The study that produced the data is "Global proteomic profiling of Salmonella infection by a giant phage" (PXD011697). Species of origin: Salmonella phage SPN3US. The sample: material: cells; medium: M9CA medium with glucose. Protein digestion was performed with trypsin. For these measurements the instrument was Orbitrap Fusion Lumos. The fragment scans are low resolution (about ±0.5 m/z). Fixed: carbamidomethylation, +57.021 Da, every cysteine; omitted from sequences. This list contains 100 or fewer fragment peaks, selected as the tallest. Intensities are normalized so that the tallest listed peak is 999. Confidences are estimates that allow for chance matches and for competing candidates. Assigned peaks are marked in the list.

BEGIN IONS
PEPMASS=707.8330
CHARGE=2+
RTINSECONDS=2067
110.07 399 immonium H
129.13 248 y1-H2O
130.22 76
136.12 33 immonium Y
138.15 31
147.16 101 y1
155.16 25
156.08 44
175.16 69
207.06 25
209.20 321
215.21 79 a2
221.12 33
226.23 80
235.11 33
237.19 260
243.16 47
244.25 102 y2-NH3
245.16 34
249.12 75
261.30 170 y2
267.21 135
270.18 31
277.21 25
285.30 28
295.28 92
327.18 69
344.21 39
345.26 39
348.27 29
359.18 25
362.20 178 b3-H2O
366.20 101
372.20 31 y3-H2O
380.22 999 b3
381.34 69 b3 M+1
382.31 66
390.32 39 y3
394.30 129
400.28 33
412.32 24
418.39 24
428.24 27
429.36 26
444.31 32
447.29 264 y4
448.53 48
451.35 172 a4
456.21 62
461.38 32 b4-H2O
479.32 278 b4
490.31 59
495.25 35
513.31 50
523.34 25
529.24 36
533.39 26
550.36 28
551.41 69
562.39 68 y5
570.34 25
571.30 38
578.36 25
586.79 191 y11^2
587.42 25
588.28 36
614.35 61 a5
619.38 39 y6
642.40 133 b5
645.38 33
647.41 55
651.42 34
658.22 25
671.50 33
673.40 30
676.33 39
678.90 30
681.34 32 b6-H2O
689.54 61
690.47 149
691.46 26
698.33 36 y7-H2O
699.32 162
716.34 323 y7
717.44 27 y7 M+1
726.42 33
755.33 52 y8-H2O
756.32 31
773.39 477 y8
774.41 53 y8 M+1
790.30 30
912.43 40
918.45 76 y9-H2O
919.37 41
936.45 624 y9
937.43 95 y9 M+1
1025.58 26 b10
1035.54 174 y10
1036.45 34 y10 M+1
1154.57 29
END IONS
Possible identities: {"LEHVYGPGDGENK": "99%"}
Bonds covered: 11 of 12